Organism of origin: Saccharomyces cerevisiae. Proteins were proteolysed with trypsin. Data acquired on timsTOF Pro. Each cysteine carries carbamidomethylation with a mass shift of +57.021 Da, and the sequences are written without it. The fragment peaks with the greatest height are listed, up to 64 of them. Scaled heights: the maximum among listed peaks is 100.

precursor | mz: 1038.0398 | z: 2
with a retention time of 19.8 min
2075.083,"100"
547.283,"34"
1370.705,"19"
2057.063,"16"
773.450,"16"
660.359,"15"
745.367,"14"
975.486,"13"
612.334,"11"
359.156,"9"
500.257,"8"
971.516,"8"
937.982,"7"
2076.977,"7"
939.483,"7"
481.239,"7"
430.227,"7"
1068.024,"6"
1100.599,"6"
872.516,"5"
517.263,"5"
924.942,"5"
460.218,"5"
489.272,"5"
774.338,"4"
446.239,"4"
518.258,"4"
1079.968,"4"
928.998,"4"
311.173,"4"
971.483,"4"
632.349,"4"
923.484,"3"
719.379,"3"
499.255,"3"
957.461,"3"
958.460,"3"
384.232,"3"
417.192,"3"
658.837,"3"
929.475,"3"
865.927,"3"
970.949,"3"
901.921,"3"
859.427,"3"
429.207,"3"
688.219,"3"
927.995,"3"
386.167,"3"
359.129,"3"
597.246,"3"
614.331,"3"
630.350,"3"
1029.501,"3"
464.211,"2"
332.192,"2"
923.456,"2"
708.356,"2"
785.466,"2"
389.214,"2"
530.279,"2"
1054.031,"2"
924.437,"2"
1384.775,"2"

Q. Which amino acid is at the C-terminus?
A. Lysine, K.

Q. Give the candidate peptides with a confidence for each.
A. LSQTSIDMVNNVLITGGNAK 0.99

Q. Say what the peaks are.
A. 332.192 y3 | 389.214 y4 | 446.239 y5 | 547.283 y6 | 660.359 y7 | 773.450 y8 | 872.516 y9 | 1100.599 y11 | 937.982 y18²⁺ | 430.227 b4 | 517.263 b5 | 630.350 b6 | 745.367 b7 | 975.486 b9 | 429.207 y5-NH3 | 928.998 y18-H2O²⁺ | 929.475 y18-NH3²⁺ | 311.173 b3-H2O | 499.255 b5-H2O | 612.334 b6-H2O | 957.461 b9-H2O | 958.460 b9-NH3 | 2075.083 parent

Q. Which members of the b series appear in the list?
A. b4, b5, b6, b7 and b9.